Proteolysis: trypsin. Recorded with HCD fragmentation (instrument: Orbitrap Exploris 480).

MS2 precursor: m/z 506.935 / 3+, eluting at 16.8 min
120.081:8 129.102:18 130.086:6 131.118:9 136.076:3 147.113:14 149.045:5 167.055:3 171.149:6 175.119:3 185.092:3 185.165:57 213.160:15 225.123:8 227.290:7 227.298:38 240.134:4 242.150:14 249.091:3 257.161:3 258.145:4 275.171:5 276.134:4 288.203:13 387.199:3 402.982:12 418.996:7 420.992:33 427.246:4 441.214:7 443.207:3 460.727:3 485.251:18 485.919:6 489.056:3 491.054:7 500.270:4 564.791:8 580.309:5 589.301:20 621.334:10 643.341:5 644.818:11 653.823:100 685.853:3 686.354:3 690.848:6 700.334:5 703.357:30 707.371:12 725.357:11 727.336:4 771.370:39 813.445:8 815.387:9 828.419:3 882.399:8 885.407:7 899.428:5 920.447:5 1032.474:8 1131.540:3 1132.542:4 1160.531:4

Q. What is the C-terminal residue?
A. Lysine, symbol K.

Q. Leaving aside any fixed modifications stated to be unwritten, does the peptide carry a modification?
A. The answer is no.

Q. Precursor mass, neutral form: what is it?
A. The neutral mass is 1517.783 Da, from (m/z − 1.00728) × 3.

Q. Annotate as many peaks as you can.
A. 120.081 immonium F, 129.102 y1-H2O, 130.086 y1-NH3, 147.113 y1, 185.165 a2, 213.160 b2, 257.161 y2-H2O, 258.145 y2-NH3, 275.171 y2, 276.134 internal FQ, 387.199 internal ETR, 460.727 y9^2, 580.309 y5, 589.301 y11^2, 644.818 y12-H2O^2, 653.823 y12^2, 703.357 y13^2, 920.447 y9

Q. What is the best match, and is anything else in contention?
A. LVETRPAGDGTFQK (prob. 99%)

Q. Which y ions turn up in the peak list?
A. y1, y2, y5, y9, y11, y12 and y13.

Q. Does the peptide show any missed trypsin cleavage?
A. The peptide contains none.

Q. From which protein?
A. HLA class I histocompatibility antigen, A alpha chain (HLA-A, P04439), residues 254 to 267 (other genes whose proteins hold it: 5).

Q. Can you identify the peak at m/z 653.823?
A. It is y12^2 at m/z 653.823: the last 12 residues (ETRPAGDGTFQK), charge 2+.